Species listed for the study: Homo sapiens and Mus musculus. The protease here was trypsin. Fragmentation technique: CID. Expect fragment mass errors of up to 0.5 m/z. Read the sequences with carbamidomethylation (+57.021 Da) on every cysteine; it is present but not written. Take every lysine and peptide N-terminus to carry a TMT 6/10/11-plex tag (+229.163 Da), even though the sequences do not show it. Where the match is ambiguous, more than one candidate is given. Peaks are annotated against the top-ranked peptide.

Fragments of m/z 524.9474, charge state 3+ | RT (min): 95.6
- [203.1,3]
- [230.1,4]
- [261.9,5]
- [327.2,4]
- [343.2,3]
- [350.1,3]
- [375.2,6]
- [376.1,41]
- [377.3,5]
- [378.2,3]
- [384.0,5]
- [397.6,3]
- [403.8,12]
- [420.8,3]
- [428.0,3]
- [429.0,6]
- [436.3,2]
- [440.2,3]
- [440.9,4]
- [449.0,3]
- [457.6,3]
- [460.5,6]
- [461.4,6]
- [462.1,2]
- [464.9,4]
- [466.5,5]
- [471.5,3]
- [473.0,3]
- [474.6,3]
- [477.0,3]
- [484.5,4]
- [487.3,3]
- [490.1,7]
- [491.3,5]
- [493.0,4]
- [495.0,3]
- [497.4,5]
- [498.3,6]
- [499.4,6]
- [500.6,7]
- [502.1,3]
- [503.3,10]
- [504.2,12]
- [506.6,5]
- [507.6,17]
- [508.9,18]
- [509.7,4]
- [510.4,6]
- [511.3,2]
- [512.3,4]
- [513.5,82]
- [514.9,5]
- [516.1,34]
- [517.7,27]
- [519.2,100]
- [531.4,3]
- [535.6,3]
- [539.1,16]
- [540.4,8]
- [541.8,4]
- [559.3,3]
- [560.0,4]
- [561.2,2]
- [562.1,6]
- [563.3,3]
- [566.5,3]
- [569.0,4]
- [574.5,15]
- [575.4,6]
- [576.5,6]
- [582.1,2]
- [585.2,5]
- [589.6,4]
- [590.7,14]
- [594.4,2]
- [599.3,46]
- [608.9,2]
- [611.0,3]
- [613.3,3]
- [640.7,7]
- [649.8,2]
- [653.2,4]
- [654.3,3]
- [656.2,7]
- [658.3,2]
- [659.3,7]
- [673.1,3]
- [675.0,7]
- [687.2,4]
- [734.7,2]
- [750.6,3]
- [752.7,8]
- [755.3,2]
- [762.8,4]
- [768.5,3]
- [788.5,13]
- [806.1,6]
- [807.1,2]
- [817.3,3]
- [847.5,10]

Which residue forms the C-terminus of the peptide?
Lysine, K.

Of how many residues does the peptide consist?
Length: 9 residues.

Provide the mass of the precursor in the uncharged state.
Neutral mass: 1571.820 Da; formula: (m/z − 1.00728) × 3.

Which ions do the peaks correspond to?
mz,ion
376.1,y1
539.1,y2
653.2,y3
403.8,b5^2
517.7,b7^2
599.3,b8^2
508.9,b7-H2O^2
519.2,p-H2O^3

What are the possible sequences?
M[+15.9949]ALNMNNYK (very likely, 90%); MALNM[+15.9949]NNYK (long shot, 10%)
The peaks do not settle the modification site.

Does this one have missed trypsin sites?
Missed cleavages: none.

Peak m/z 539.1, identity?
m/z 539.1 represents y2, namely the last 2 residues (YK), charge 1+.

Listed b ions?
b5, b7 and b8.

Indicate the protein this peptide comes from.
LIM zinc-binding domain-containing Nebulette (Nebl, Q9DC07, Mus musculus), residues 37 to 45; number of other genes with the same peptide: 1.